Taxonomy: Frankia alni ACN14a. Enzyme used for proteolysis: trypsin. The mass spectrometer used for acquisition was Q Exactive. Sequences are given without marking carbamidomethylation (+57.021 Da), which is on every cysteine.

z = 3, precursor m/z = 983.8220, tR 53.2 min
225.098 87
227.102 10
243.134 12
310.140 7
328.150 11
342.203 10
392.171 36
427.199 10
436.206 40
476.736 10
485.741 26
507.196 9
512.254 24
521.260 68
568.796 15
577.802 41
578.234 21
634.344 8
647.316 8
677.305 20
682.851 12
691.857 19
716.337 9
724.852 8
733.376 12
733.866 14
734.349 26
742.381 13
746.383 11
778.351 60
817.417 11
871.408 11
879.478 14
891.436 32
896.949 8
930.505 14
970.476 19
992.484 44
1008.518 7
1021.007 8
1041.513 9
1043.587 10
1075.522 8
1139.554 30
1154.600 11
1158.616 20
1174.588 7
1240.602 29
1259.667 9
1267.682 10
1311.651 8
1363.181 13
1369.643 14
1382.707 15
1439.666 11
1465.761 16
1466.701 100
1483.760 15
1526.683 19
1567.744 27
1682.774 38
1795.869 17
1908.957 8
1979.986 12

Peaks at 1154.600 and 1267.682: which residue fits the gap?
That is a gap of 113.082, so it matches leucine or isoleucine (L/I) (residue mass 113.084).

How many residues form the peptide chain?
27 residues.

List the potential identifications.
1. HSPESPVHVALIDTPETFTITVADCGR - 99%

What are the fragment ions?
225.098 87 b2+
227.102 10 int(PE)
243.134 12 n/a
310.140 7 int(TPE-H2O)
328.150 11 int(TPE)
342.203 10 n/a
392.171 36 y3+
427.199 10 b8-H2O++
436.206 40 b8++
476.736 10 b9-H2O++
485.741 26 b9++
507.196 9 y4+
512.254 24 b10-H2O++
521.260 68 b10++
568.796 15 b11-H2O++
577.802 41 b11++
578.234 21 y5+
634.344 8 b12++
647.316 8 int(PESPVH)
677.305 20 y6+
682.851 12 b13-H2O++
691.857 19 b13++
716.337 9 b7-H2O+
724.852 8 y13-H2O++
733.376 12 b14-H2O++
733.866 14 n/a
734.349 26 b7+
742.381 13 b14++
746.383 11 n/a
778.351 60 y7+
817.417 11 n/a
871.408 11 b8+
879.478 14 n/a
891.436 32 y8+
896.949 8 b17-H2O++
930.505 14 n/a
970.476 19 b9+
992.484 44 y9+
1008.518 7 n/a
1021.007 8 b19-H2O++
1041.513 9 b10+
1043.587 10 n/a
1075.522 8 n/a
1139.554 30 y10+
1154.600 11 b11+
1158.616 20 n/a
1174.588 7 n/a
1240.602 29 y11+
1259.667 9 n/a
1267.682 10 b12+
1311.651 8 n/a
1363.181 13 y25++
1369.643 14 y12+
1382.707 15 b13+
1439.666 11 n/a
1465.761 16 n/a
1466.701 100 y13+
1483.760 15 b14+
1526.683 19 n/a
1567.744 27 y14+
1682.774 38 y15+
1795.869 17 y16+
1908.957 8 y17+
1979.986 12 y18+
Another precursor seems to contribute: ELVVSSDNDEPTVMYLR/2 at m/z 983.98, with b2+ at 243.134, b3+ at 342.203, y7+ at 879.478, y8+ at 1008.518, y13+ at 1526.683